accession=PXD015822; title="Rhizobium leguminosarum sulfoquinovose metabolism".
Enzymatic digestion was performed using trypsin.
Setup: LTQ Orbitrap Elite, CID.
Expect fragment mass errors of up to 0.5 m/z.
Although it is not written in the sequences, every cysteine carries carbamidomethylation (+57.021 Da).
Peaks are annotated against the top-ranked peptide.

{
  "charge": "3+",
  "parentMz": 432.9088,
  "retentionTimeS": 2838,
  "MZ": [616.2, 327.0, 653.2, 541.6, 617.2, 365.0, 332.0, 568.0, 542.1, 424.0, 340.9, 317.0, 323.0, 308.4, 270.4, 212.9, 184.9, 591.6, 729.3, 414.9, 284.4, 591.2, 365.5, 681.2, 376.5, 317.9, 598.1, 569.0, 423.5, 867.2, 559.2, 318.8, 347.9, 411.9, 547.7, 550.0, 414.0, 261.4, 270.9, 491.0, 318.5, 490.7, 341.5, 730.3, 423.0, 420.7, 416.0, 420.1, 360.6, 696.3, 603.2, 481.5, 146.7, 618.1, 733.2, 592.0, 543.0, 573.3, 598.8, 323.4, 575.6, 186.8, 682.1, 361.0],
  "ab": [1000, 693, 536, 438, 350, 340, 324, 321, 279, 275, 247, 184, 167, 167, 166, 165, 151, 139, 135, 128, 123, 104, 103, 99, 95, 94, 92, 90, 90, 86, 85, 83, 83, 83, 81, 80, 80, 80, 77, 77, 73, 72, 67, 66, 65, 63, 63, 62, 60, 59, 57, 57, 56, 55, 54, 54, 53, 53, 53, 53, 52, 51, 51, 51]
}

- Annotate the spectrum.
  184.9 = b2-H2O, 284.4 = b5++, 308.4 = y6++, 317.0 = y3, 332.0 = b6-H2O++, 340.9 = b6++, 360.6 = b7-H2O++, 365.0 = y7++, 414.9 = y8++, 490.7 = b9++, 542.1 = y5-NH3, 543.0 = y5-NH3 iso1, 547.7 = y10++, 550.0 = b5-H2O, 559.2 = y5, 568.0 = b5, 569.0 = b5 iso1, 575.6 = b11++, 616.2 = y6, 617.2 = y6 iso1, 681.2 = b6, 682.1 = b6 iso1, 729.3 = y7, 730.3 = y7 iso1, 867.2 = b8

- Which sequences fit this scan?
  TTHEVLGELGIK (almost certain)

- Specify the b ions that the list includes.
  b5, b6, b8, b9 and b11.